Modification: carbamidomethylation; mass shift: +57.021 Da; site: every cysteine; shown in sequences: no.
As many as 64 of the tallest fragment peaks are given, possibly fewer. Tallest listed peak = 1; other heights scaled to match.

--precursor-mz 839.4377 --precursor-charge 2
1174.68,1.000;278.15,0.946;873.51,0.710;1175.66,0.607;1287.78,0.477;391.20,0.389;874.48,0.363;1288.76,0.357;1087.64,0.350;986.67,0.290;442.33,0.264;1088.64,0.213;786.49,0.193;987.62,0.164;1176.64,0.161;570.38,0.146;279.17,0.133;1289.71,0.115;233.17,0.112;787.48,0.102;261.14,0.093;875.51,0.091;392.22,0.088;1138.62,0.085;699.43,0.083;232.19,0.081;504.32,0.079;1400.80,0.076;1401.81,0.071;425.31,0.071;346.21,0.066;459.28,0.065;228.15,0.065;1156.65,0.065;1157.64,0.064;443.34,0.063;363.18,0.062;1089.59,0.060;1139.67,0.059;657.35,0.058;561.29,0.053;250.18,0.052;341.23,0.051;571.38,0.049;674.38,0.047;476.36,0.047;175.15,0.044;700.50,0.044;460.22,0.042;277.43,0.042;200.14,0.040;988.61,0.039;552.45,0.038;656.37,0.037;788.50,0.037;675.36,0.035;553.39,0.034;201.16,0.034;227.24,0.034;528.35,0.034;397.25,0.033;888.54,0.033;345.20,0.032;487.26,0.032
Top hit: YNILSTISSEQPIGR [highly likely]
Modified residues: none | Molecular formula: C73H120N20O25 | Calculated mass: 1676.8733 Da | Explained intensity: 81% | Bonds covered: 13 of 14 | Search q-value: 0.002 | Observed mass: 1676.861 Da
Identified fragments: y1 +R 175.15, y2 +G 232.19, y3 +I 345.20, y4 +P 442.33, y5 +Q 570.38, y6 +E 699.43, y7 +S 786.49, y8 +S 873.51, y9 +I 986.67, y10 +T 1087.64, y11 +S 1174.68, y12 +L 1287.78, y13 +I 1400.80, b2 +YN 278.15, b3 +I 391.20, b4 +L 504.32, y4-NH3 425.31, y5-H2O 552.45, y11-H2O 1156.65, b2-NH3 261.14, b4-NH3 487.26, b6-H2O 674.38, a2 250.18, a3 363.18, a4 476.36, b3 iso1 392.22, y4 iso1 443.34, y5 iso1 571.38, y6 iso1 700.50, y8 iso1 874.48, y9 iso1 987.62, y10 iso1 1088.64, y11 iso1 1175.66, y12 iso1 1288.76, y13 iso1 1401.81

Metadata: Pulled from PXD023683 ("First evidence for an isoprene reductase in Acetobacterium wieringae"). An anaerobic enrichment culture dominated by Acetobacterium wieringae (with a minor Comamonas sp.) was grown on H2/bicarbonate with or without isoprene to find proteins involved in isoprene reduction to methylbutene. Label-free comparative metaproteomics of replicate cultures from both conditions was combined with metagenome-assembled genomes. Pooled cell aggregates bead-beaten, 30 kDa filter washed, FASP with DTT/iodoacetamide and trypsin; nanoLC C18 30 min gradient, Orbitrap Fusion Lumos positive ESI data-dependent acquisition, label-free. Conditions of this sample: organism: enrichment culture (Acetobacterium wieringae and Comamonas sp.); material: cells; medium: H2/bicarbonate minimal medium; treatment: isoprene; time: 10 days. Digestion protease: trypsin. The fragmentation method was HCD, and the measurements were made on Orbitrap Fusion Lumos. Fragment m/z values are accurate only to about 0.5.